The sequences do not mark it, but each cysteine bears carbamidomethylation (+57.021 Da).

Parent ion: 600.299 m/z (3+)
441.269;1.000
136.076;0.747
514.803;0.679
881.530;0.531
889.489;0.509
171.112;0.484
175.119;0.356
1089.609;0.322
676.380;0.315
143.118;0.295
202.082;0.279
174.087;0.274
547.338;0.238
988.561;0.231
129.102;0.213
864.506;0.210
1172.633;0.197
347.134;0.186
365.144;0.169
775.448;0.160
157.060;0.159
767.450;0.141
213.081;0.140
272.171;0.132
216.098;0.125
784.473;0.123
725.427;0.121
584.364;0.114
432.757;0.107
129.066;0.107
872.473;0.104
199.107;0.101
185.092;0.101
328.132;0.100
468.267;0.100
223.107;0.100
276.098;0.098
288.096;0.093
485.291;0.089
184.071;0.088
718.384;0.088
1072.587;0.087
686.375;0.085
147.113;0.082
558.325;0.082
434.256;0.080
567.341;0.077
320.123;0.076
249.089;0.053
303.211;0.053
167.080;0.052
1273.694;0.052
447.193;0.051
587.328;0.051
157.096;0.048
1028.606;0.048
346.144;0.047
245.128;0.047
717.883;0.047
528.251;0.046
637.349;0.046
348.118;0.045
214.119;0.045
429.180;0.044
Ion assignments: 175.119: y1, 303.211: y2, 434.256: y3, 547.338: y4, 676.380: y5, 775.448: y6, 889.489: y7, 988.561: y8, 1089.609: y9, 717.883: y12(2+), 202.082: b2, 365.144: b3, 872.473: y7-17, 1072.587: y9-17, 1273.694: y11-64, 184.071: b2-18, 347.134: b3-18, 348.118: b3-17, 174.087: a2, 328.132: int PTM(+15.99)-18, 346.144: int PTM(+15.99), 447.193: int PTM(+15.99)T, 136.076: imm Y
Matches: {"NSYPTM(+15.99)TVNVELMKR": "99%"}
PTMs: oxidation on M6; Explained intensity: 41%; Backbone bonds with an ion: 11 of 14; Protein match: Glucosylceramidase (DPMN_085471, A0A9D4BLY6)

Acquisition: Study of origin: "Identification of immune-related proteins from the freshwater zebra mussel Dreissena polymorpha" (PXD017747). Sample species: Dreissena polymorpha. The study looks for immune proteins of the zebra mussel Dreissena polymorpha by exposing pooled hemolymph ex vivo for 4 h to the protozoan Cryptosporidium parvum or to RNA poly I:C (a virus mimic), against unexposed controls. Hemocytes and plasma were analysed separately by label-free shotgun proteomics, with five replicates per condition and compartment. The peptides result from digestion with trypsin. Instrument for these spectra: Q Exactive HF.